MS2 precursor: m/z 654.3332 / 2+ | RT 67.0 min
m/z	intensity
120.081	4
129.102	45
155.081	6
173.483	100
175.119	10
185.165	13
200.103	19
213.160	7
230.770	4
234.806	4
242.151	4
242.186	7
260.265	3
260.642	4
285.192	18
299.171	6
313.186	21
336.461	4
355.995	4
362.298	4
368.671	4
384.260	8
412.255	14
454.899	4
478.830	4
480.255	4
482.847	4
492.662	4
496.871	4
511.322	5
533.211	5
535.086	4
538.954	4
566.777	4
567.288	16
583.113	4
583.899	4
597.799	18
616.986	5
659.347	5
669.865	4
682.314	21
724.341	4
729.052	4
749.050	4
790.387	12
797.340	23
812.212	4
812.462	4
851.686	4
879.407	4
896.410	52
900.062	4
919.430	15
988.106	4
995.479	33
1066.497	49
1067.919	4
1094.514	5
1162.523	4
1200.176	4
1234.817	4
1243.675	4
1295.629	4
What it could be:
1. AGAIVVDN(deam)SSAFR	0.99
PTMs: deamidation on N8 | Elemental formula: C56H90N16O20 | Precursor error: +0.1 ppm | Share of listed intensity explained: 37% | Cleavages seen: 8 of 12 | Protein match: aspartate-semialdehyde dehydrogenase (CHLRE_09g389689v5, A8J173) | Residues whose order the peaks leave open: A1-A3, S10-F12
Assignments:
- y1, 175.119
- y4, 480.255
- y5, 567.288
- y6, 682.314
- y7, 797.340
- y8, 896.410
- y9, 995.479
- b3, 200.103
- b4, 313.186
- b5, 412.255
- b6, 511.322
- a4, 285.192
- a5, 384.260
- internal-GAI, 242.151
- imm(F), 120.081

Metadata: The sample was sourced from Chlamydomonas reinhardtii. Soluble mating secretome separated by SDS-PAGE, gel slices in-gel digested with trypsin; nanoUPLC C18 reversed-phase, 3-35% acetonitrile gradient, Orbitrap Fusion DDA; Mascot search. Sample details: material: soluble secretome of mating gametes; extract: SDS-PAGE gel slice, tryptic digest. Digestion: trypsin. Precursors were fragmented using HCD; instrument: Orbitrap Fusion.